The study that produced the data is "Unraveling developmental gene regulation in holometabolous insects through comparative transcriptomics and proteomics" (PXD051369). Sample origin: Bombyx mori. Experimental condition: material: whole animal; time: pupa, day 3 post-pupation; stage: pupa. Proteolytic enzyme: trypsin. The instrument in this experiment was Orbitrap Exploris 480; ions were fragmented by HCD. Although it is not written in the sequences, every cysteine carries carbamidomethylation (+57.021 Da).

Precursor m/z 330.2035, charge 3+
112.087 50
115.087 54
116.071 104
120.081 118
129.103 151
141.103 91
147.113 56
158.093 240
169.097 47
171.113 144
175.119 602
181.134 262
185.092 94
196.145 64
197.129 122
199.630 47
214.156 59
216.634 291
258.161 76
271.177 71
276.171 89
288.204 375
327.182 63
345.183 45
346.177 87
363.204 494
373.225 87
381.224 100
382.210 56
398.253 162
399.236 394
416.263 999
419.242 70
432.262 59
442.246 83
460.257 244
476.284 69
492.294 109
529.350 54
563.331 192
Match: KFSPIQLR (near certain)
PTMs: none; Formula: C46H77N13O11; Backbone bonds with an ion: 6 of 7; Neutral mass: 987.589 Da
Peak identities: 416.263 -> y3 | 175.119 -> y1 | 363.204 -> b3 | 399.236 -> y3-NH3 | 288.204 -> y2 | 460.257 -> b4 | 158.093 -> y1-NH3 | 398.253 -> y3-H2O | 120.081 -> immonium F | 185.092 -> internal-SP | 276.171 -> b2 | 346.177 -> b3-NH3 | 442.246 -> b4-H2O | 258.161 -> b2-H2O | 271.177 -> y2-NH3 | 432.262 -> a4 | 529.350 -> y4 | 112.087 -> immonium R-NH3